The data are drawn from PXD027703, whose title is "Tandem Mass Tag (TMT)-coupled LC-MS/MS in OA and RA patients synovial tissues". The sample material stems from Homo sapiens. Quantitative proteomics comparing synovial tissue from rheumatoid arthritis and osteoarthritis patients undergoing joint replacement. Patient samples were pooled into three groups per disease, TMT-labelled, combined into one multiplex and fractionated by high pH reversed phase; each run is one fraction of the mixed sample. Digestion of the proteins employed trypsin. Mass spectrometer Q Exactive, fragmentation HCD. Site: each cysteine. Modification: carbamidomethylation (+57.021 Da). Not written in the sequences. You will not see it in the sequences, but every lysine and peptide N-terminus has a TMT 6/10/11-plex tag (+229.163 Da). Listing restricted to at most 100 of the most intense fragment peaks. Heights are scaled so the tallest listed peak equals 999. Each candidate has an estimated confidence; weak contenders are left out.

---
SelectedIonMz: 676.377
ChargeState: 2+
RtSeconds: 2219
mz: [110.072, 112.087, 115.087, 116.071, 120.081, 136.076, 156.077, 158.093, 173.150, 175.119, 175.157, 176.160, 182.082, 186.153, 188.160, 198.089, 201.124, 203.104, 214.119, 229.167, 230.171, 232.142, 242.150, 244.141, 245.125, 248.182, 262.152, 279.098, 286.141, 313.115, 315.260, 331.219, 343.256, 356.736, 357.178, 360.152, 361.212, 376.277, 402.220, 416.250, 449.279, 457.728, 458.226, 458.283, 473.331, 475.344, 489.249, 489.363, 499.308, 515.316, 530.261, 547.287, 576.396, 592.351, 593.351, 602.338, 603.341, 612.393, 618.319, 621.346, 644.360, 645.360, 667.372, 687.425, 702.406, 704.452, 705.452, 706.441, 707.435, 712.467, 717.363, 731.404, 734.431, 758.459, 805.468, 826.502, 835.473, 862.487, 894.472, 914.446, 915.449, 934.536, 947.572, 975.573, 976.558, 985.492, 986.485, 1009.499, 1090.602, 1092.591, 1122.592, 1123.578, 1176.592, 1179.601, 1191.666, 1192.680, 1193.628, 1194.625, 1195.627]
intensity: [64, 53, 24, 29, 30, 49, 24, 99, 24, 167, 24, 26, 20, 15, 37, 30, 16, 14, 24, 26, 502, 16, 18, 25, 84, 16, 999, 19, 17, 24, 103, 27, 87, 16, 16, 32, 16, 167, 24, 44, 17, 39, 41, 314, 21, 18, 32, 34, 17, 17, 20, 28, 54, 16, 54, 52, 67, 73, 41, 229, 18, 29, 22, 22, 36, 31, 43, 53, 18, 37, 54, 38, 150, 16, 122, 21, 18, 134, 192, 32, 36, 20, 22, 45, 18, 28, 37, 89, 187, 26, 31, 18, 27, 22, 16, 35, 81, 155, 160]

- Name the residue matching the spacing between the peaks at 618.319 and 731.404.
  Delta = 113.085; match: leucine or isoleucine (L/I) (residue mass 113.084).

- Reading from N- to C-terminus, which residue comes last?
  R, arginine.

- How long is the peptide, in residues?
  The peptide has 10 residues.

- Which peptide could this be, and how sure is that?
  * IDYIAGLDSR (99%)

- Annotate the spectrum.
  immonium R-NH3 112.087; immonium Y 136.076; y1-NH3+ 158.093; y1+ 175.119; tag ion 230.171; int IAG 242.150; y2-H2O+ 244.141; y2-NH3+ 245.125; y2+ 262.152; int DY 279.098; int GLD 286.141; a1+ 315.260; b1+ 343.256; int AGLD 357.178; y3-NH3+ 360.152; b2+ 458.283; y5-NH3+ 530.261; y5+ 547.287; a3+ 593.351; b3-H2O+ 603.341; y6+ 618.319; b3+ 621.346; parent-H2O++ 667.372; a4+ 706.441; y7+ 731.404; b4+ 734.431; b5+ 805.468; b6+ 862.487; y8+ 894.472; b7+ 975.573; y9+ 1009.499; b8+ 1090.602

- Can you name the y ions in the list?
  y1, y2, y5, y6, y7, y8 and y9.